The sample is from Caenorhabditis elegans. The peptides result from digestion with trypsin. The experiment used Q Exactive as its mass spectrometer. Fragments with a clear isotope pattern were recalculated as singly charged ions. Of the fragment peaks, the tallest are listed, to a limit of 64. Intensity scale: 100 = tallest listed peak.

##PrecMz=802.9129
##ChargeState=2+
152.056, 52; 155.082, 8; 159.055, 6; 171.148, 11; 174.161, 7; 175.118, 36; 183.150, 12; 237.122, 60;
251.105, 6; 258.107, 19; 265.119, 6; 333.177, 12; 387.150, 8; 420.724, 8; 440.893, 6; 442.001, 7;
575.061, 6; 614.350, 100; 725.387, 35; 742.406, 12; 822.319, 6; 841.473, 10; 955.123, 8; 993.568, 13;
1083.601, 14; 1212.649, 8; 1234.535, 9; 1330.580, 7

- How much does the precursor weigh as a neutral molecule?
  Mass (neutral) 1603.811 Da, computed as (m/z − 1.00728) × 2.

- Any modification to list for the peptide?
  No modification to report.

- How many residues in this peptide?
  Peptide length = 14 residues.

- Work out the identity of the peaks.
  333.177 [y3 +EGK] | 614.350 [y6 +PAL] | 742.406 [y7 +Q] | 841.473 [y8 +V] | 1083.601 [y10 +EL] | 1212.649 [y11 +E] | 265.119 [b2 +TY] | 725.387 [y7-17] | 237.122 [a2] | 258.107 [internal QE] | 387.150 [internal QEE]

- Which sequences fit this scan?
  {"TYQEELVQPALEGK": 0.99}

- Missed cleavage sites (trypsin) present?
  Missed cleavages: none.

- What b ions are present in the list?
  b2.

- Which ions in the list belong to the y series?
  y3, y6, y7, y8, y10 and y11.